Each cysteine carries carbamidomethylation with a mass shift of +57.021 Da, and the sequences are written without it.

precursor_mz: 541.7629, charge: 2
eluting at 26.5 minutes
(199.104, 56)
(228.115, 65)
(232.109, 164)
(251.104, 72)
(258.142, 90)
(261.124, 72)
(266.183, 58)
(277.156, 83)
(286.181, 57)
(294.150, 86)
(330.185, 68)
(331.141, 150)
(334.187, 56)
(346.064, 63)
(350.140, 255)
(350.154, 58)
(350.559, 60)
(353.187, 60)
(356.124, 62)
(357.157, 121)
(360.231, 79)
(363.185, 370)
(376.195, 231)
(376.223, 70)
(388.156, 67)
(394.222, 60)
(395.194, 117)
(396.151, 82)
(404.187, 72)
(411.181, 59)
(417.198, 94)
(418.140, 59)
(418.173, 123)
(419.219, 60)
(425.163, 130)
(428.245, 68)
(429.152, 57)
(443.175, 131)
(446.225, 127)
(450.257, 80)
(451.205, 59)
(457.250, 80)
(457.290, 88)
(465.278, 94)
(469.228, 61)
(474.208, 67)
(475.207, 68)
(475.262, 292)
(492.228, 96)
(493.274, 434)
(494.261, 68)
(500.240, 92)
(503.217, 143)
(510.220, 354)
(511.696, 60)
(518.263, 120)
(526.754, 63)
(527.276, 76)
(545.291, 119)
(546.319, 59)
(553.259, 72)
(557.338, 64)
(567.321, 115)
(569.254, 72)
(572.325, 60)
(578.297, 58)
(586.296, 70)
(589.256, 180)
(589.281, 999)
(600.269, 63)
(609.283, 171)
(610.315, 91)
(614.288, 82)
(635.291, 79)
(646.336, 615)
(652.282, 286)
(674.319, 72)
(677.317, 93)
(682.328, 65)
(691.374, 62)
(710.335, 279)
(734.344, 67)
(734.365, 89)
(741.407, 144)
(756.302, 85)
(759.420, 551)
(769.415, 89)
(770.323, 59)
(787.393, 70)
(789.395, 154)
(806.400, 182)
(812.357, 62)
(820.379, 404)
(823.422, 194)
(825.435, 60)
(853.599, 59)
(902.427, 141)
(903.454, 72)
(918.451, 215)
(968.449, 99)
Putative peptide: VCLTVDTM(+15.99)K, probability 0.90
PTMs: oxidation on M8
Formula: C44H79N11O16S2
Calculated mass: 1081.5148 Da
Mass error: -3.2 ppm
Explained intensity: 24%
Bonds covered: 7 of 8
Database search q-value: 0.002
Protein: Uncharacterized protein (A0A8C9XQK7)
Measured neutral mass: 1081.511 Da
Peaks accounted for:
y2	294.150
y3	395.194
y4	510.220
y5	609.283
y6	710.335
y7	823.422
y8(2+)	492.228
y4-CH4SO	446.225
y5-CH4SO	545.291
y6-CH4SO	646.336
y7-CH4SO	759.420
y7-NH3	806.400
a2	232.109

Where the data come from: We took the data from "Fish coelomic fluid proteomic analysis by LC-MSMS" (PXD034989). Enzyme: trypsin. Measurements were performed with timsTOF Pro as the instrument.